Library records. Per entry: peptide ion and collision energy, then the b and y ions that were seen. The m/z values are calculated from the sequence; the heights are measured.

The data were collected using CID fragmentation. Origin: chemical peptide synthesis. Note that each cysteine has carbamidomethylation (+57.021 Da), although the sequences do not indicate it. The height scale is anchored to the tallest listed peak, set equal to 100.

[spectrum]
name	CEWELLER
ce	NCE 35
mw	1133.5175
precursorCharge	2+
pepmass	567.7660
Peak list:
(175.119, 5) "y1+"
(290.081, 33) "b2+"
(304.162, 19) "y2+"
(330.190, 1) "y5++"
(417.246, 30) "y3+"
(423.229, 3) "y6++"
(476.160, 18) "b3+"
(530.330, 31) "y4+"
(605.202, 11) "b4+"
(659.372, 40) "y5+"
(718.286, 7) "b5+"
(831.371, 8) "b6+"
(845.452, 100) "y6+"
(960.413, 5) "b7+"
(974.494, 2) "y7+"

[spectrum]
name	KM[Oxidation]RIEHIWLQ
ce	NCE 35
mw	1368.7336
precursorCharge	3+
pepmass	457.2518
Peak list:
(147.076, 8) "y1+"
(216.623, 1) "b3++"
(260.160, 5) "y2+"
(273.165, 1) "b4++"
(276.138, 1) "b2+"
(348.695, 1) "y5++"
(406.216, 2) "b6++"
(413.216, 1) "y6++"
(432.239, 1) "b3+"
(446.240, 8) "y3+"
(462.758, 3) "b7++"
(469.758, 1) "y7++"
(545.323, 1) "b4+"
(547.809, 5) "y8++"
(555.797, 40) "b8++"
(559.324, 1) "y4+"
(612.340, 100) "b9++"
(621.327, 2) "y9++"
(674.365, 1) "b5+"
(696.383, 1) "y5+"
(811.424, 1) "b6+"
(825.425, 1) "y6+"
(924.508, 1) "b7+"
(938.509, 1) "y7+"
(1110.588, 1) "b8+"

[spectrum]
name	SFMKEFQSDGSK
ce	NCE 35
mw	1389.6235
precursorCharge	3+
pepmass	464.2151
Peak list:
(146.087, 1) "y3++"
(147.113, 1) "y1+"
(235.108, 9) "b2+"
(247.116, 1) "y5++"
(247.625, 1) "b4++"
(291.166, 1) "y3+"
(311.146, 1) "y6++"
(312.147, 1) "b5++"
(366.148, 1) "b3+"
(384.680, 1) "y7++"
(385.681, 1) "b6++"
(406.193, 1) "y4+"
(449.201, 1) "y8++"
(449.710, 4) "b7++"
(493.225, 7) "y5+"
(493.226, 7) "b8++"
(494.243, 2) "b4+"
(513.249, 4) "y9++"
(550.740, 1) "b9++"
(578.769, 100) "y10++"
(579.250, 100) "b10++"
(621.284, 1) "y6+"
(623.286, 1) "b5+"
(652.303, 3) "y11++"
(768.352, 1) "y7+"
(770.354, 1) "b6+"
(897.395, 1) "y8+"
(898.413, 1) "b7+"
(985.445, 1) "b8+"
(1025.490, 1) "y9+"
(1157.493, 1) "b10+"

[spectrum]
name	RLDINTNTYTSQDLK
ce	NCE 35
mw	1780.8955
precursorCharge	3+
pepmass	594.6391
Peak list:
(188.116, 1) "y3++"
(260.197, 28) "y2+"
(270.192, 1) "b2+"
(295.661, 1) "y5++"
(306.677, 1) "b5++"
(346.185, 5) "y6++"
(357.201, 10) "b6++"
(375.224, 9) "y3+"
(385.219, 7) "b3+"
(414.222, 4) "b7++"
(427.716, 17) "y7++"
(464.746, 55) "b8++"
(478.240, 12) "y8++"
(498.303, 9) "b4+"
(503.282, 12) "y4+"
(535.262, 6) "y9++"
(546.278, 26) "b9++"
(585.786, 10) "y10++"
(590.314, 7) "y5+"
(612.346, 25) "b5+"
(640.318, 1) "b11++"
(642.807, 1) "y11++"
(691.362, 100) "y6+"
(699.349, 1) "y12++"
(704.347, 6) "b12++"
(713.394, 16) "b6+"
(756.862, 1) "y13++"
(761.860, 10) "b13++"
(813.404, 1) "y14++"
(818.402, 31) "b14++"
(827.437, 33) "b7+"
(854.425, 42) "y7+"
(928.485, 15) "b8+"
(955.473, 11) "y8+"
(1069.516, 2) "y9+"
(1091.548, 3) "b9+"
(1170.564, 1) "y10+"
(1192.596, 1) "b10+"
(1279.628, 1) "b11+"

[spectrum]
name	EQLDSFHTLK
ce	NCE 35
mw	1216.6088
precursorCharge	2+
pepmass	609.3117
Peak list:
(258.108, 15) "b2+"
(260.197, 15) "y2+"
(323.190, 1) "y5++"
(361.245, 25) "y3+"
(366.706, 4) "y6++"
(371.193, 11) "b3+"
(424.219, 9) "y7++"
(480.761, 36) "y8++"
(486.219, 23) "b4+"
(498.303, 42) "y4+"
(536.259, 19) "b9++"
(544.790, 22) "y9++"
(573.251, 22) "b5+"
(645.372, 32) "y5+"
(720.320, 5) "b6+"
(732.404, 85) "y6+"
(847.431, 78) "y7+"
(857.379, 12) "b7+"
(958.427, 46) "b8+"
(960.515, 100) "y8+"
(1071.510, 18) "b9+"
(1088.573, 2) "y9+"

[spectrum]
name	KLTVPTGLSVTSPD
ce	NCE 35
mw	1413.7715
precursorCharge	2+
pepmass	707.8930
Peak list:
(231.098, 40) "y2+"
(242.186, 2) "b2+"
(318.130, 12) "y3+"
(343.234, 2) "b3+"
(349.216, 1) "b7++"
(419.177, 5) "y4+"
(442.302, 40) "b4+"
(449.274, 1) "b9++"
(498.808, 1) "b10++"
(518.246, 3) "y5+"
(539.355, 1) "b5+"
(549.332, 1) "b11++"
(592.848, 4) "b12++"
(605.278, 12) "y6+"
(640.403, 4) "b6+"
(641.374, 4) "b13++"
(697.424, 1) "b7+"
(718.362, 1) "y7+"
(775.383, 2) "y8+"
(810.508, 25) "b8+"
(876.431, 1) "y9+"
(897.540, 8) "b9+"
(973.484, 83) "y10+"
(996.609, 26) "b10+"
(1072.552, 4) "y11+"
(1097.656, 24) "b11+"
(1173.600, 2) "y12+"
(1184.688, 100) "b12+"
(1281.741, 1) "b13+"
(1286.684, 1) "y13+"

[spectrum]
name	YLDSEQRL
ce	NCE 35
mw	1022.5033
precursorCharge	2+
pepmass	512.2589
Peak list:
(273.156, 1) "y4++"
(277.155, 31) "b2+"
(288.203, 4) "y2+"
(316.672, 1) "y5++"
(374.185, 1) "y6++"
(392.182, 14) "b3+"
(416.262, 13) "y3+"
(430.727, 2) "y7++"
(446.712, 11) "b7++"
(479.214, 3) "b4+"
(545.304, 8) "y4+"
(608.256, 4) "b5+"
(632.336, 21) "y5+"
(736.315, 2) "b6+"
(747.363, 100) "y6+"
(860.447, 5) "y7+"
(892.416, 2) "b7+"

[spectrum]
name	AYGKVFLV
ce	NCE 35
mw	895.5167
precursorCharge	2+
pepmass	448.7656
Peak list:
(210.616, 1) "b4++"
(231.170, 5) "y2+"
(235.108, 29) "b2+"
(260.150, 1) "b5++"
(292.129, 1) "b3+"
(303.205, 1) "y5++"
(333.684, 1) "b6++"
(378.239, 2) "y3+"
(390.226, 15) "b7++"
(413.247, 5) "y7++"
(420.224, 3) "b4+"
(477.307, 2) "y4+"
(519.293, 3) "b5+"
(605.402, 2) "y5+"
(662.424, 100) "y6+"
(666.361, 8) "b6+"
(779.445, 43) "b7+"
(825.487, 2) "y7+"

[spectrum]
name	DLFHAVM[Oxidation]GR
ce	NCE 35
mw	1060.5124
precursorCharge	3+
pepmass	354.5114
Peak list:
(175.119, 1) "y1+"
(190.092, 1) "y3++"
(229.118, 12) "b2+"
(232.140, 2) "y2+"
(239.626, 1) "y4++"
(257.126, 1) "b4++"
(275.144, 1) "y5++"
(292.645, 1) "b5++"
(343.674, 4) "y6++"
(376.187, 1) "b3+"
(379.176, 5) "y3+"
(415.697, 1) "b7++"
(417.208, 100) "y7++"
(444.208, 1) "b8++"
(473.750, 1) "y8++"
(478.244, 1) "y4+"
(513.246, 1) "b4+"
(549.281, 2) "y5+"
(584.283, 1) "b5+"
(683.351, 1) "b6+"

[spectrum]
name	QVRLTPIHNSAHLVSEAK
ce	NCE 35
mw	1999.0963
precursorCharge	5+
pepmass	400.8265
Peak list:
(147.113, 2) "y1+"
(174.100, 1) "y3++"
(192.621, 1) "b3++"
(218.150, 23) "y2+"
(228.134, 1) "b2+"
(249.163, 1) "b4++"
(267.150, 1) "y5++"
(285.496, 1) "y8+++"
(299.687, 3) "b5++"
(315.859, 3) "b8+++"
(323.692, 7) "y6++"
(347.193, 2) "y3+"
(348.214, 5) "b6++"
(382.884, 8) "b10+++"
(384.235, 5) "b3+"
(392.222, 14) "y7++"
(406.563, 1) "b11+++"
(434.225, 16) "y4+"
(435.902, 3) "y12+++"
(452.249, 9) "b12+++"
(468.253, 100) "y13+++"
(471.256, 5) "y9++"
(473.285, 2) "b8++"
(501.935, 4) "y14+++"
(522.967, 3) "b14+++"
(528.278, 9) "y10++"
(533.293, 8) "y5+"
(551.978, 5) "b15+++"
(591.664, 2) "y16+++"
(596.807, 6) "y11++"
(598.367, 1) "b5+"
(609.341, 1) "b11++"
(618.671, 1) "b17+++"
(624.687, 1) "y17+++"
(646.377, 2) "y6+"
(653.349, 1) "y12++"
(677.871, 1) "b12++"
(701.875, 1) "y13++"
(752.399, 1) "y14++"
(783.436, 1) "y7+"
(808.504, 1) "b7+"
(827.463, 1) "b15++"
(854.473, 1) "y8+"
(886.992, 1) "y16++"
(927.503, 1) "b17++"
(941.505, 1) "y9+"

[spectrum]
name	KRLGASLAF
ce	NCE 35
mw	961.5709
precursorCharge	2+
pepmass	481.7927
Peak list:
(166.086, 32) "y1+"
(228.158, 1) "b4++"
(237.123, 27) "y2+"
(263.677, 1) "b5++"
(285.203, 7) "b2+"
(307.193, 2) "b6++"
(350.207, 12) "y3+"
(363.735, 23) "b7++"
(398.287, 5) "b3+"
(399.253, 100) "b8++"
(417.745, 3) "y8++"
(437.239, 6) "y4+"
(455.309, 5) "b4+"
(508.277, 1) "y5+"
(526.346, 11) "b5+"
(565.298, 1) "y6+"
(613.378, 6) "b6+"
(678.382, 3) "y7+"
(726.462, 43) "b7+"
(797.499, 29) "b8+"
(834.483, 5) "y8+"

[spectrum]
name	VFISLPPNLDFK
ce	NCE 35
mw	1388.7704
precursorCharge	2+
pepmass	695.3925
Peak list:
(247.144, 3) "b2+"
(294.181, 1) "y2+"
(360.228, 2) "b3+"
(367.198, 1) "y6++"
(409.208, 1) "y3+"
(415.724, 1) "y7++"
(447.260, 6) "b4+"
(472.266, 1) "y8++"
(522.292, 1) "y4+"
(560.344, 34) "b5+"
(572.324, 5) "y10++"
(636.335, 1) "y5+"
(645.858, 1) "y11++"
(657.397, 1) "b6+"
(733.388, 1) "y6+"
(754.450, 1) "b7+"
(830.441, 100) "y7+"
(868.493, 1) "b8+"
(943.525, 4) "y8+"
(981.577, 1) "b9+"
(1030.557, 9) "y9+"
(1096.604, 1) "b10+"
(1143.641, 4) "y10+"
(1243.672, 1) "b11+"
(1290.709, 1) "y11+"

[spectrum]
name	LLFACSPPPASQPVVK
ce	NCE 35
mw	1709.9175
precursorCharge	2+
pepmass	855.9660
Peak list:
(246.181, 1) "y2+"
(345.250, 1) "y3+"
(374.244, 4) "b3+"
(413.245, 1) "y8++"
(442.302, 14) "y4+"
(445.281, 5) "b4+"
(461.771, 1) "y9++"
(510.298, 4) "y10++"
(570.361, 3) "y5+"
(605.312, 7) "b5+"
(633.829, 3) "y12++"
(657.393, 7) "y6+"
(669.348, 3) "y13++"
(692.344, 20) "b6+"
(728.430, 1) "y7+"
(742.882, 16) "y14++"
(789.396, 4) "b7+"
(799.424, 2) "y15++"
(825.483, 5) "y8+"
(886.449, 1) "b8+"
(922.536, 14) "y9+"
(983.502, 1) "b9+"
(1019.588, 100) "y10+"
(1054.539, 4) "b10+"
(1106.620, 29) "y11+"
(1141.571, 4) "b11+"
(1266.651, 13) "y12+"
(1269.630, 14) "b12+"
(1337.688, 5) "y13+"
(1465.751, 3) "b14+"
(1484.757, 1) "y14+"
(1564.819, 4) "b15+"

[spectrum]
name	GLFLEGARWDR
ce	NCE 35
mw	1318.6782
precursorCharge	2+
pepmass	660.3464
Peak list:
(290.146, 2) "y2+"
(318.181, 16) "b3+"
(352.185, 1) "y5++"
(380.696, 39) "y6++"
(431.265, 4) "b4+"
(445.217, 2) "y7++"
(476.225, 13) "y3+"
(501.759, 7) "y8++"
(560.308, 3) "b5+"
(573.291, 2) "b10++"
(575.294, 12) "y9++"
(617.329, 1) "b6+"
(631.836, 10) "y10++"
(632.326, 5) "y4+"
(688.366, 1) "b7+"
(703.363, 1) "y5+"
(760.385, 3) "y6+"
(844.468, 8) "b8+"
(889.427, 2) "y7+"
(1002.512, 2) "y8+"
(1030.547, 4) "b9+"
(1145.574, 100) "b10+"
(1149.580, 1) "y9+"